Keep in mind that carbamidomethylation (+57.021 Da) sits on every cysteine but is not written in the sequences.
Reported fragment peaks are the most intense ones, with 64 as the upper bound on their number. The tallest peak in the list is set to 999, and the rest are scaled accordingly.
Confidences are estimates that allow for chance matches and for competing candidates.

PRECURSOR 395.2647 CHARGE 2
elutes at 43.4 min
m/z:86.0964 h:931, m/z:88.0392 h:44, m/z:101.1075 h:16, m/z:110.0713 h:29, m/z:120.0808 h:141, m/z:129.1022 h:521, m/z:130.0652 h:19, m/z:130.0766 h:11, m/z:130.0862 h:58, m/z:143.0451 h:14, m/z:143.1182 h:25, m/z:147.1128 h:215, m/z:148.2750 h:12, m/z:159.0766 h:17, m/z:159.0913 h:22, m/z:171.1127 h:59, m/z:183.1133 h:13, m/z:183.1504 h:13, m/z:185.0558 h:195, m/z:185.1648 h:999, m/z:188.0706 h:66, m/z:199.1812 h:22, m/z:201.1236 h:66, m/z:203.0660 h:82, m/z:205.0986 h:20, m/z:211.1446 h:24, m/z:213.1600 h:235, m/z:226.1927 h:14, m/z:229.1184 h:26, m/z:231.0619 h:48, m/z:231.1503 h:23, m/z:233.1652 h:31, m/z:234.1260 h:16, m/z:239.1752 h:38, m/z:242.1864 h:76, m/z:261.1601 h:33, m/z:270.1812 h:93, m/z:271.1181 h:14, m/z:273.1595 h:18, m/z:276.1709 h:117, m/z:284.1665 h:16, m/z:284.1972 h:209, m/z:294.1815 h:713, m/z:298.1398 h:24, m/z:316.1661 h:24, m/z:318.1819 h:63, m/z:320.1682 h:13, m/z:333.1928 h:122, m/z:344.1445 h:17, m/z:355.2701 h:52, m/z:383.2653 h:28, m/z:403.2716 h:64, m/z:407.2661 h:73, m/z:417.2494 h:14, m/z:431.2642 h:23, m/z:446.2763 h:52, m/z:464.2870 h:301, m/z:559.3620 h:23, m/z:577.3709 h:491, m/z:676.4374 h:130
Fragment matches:
147.1128,y1+ +K
294.1815,y2+ +F
407.2661,y3+ +I
464.2870,y4+ +G
577.3709,y5+ +I
676.4374,y6+ +V
213.1600,b2+ +LV
383.2653,b4+ +IG
129.1022,y1-H2O+
130.0862,y1-NH3+
276.1709,y2-H2O+
446.2763,y4-H2O+
185.1648,a2+
355.2701,a4+
143.1182,int(IG-CO)
171.1127,int(IG)
233.1652,int(IF-CO)
261.1601,int(IF)
270.1812,int(VIG)
284.1972,int(IGI)
318.1819,int(GIF)
431.2642,int(IGIF)
86.0964,imm. L/I
101.1075,imm. K
120.0808,imm. F
Leading candidate: LVIGIFK (almost certain, 99%)
Molecular formula: C40H68N8O8
Calculated monoisotopic mass: 788.5160 Da
Mass error: -1.5 ppm
Share of listed intensity explained: 82%
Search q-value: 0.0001
Protein: Nucleoporin NUP192 (NUP192, P47054)
Taxon: Saccharomyces cerevisiae
Observed mass: 788.515 Da
Residues the ladder does not order: none

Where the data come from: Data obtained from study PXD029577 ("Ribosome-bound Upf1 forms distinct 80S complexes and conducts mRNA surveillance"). The sample analysed here came from Saccharomyces cerevisiae. The study asks when and how the nonsense-mediated mRNA decay factors Upf1, Upf2 and Upf3 associate with ribosomes in yeast. FLAG-tagged wild-type and mutant Upf proteins were immunopurified with their bound ribosomes, and the input and immunopurified ribosome fractions were analysed by mass spectrometry. Biological triplicates of each strain were measured in technical triplicate. Conditions of this sample: method: Orbitrap Fusion Lumos, C-terminal FLAG tag dataset. Digestion was done with trypsin.